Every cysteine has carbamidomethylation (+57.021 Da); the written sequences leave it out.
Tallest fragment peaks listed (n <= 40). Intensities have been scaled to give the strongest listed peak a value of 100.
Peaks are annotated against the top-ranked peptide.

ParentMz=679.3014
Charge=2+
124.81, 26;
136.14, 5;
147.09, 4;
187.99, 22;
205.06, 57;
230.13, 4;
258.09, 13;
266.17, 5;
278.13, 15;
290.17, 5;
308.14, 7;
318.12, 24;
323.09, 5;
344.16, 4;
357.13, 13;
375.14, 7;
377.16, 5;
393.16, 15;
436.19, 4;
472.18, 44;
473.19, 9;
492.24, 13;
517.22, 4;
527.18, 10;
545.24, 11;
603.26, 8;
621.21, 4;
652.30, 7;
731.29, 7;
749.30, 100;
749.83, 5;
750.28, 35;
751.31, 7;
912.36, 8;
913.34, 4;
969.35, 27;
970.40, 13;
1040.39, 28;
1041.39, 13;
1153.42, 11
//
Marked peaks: imm(Y) at 136.14, y1 at 147.09, b2-NH3 at 187.99, b2 at 205.06, y2 at 278.13, a3 at 290.17, b3 at 318.12, y3 at 393.16, y4 at 492.24, y5 at 652.30, y6-H2O at 731.29, y6 at 749.30, y7 at 912.36, y7 isotope at 913.34, y8 at 969.35, y8 isotope at 970.40, y9 at 1040.39, y9 isotope at 1041.39, y10 at 1153.42
Ranked matches:
1) GM[Oxidation]LAGYPCVDMK 99%
Molecular formula: C57H92N14O18S3
Theoretical neutral mass: 1356.5876 Da
Mass error: +0.5 ppm
Matched intensity: 62%
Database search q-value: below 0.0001
Protein match: Elongation factor G 2 (fusA2, Q10W80)
Location: 550-561
Protein's organism: Trichodesmium erythraeum
Stretches of unproven order: G1-M2

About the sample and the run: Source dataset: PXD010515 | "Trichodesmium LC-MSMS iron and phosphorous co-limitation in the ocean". Taxonomy: Trichodesmium erythraeum IMS101. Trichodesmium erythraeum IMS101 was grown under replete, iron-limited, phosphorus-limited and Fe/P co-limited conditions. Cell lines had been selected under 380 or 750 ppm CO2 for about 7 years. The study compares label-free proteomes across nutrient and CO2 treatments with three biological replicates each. Experimental condition: strain: IMS101. The digest was prepared with trypsin. Mass spectrometer: Orbitrap Fusion. Fragments were measured at unit resolution, so match them within 0.5 m/z.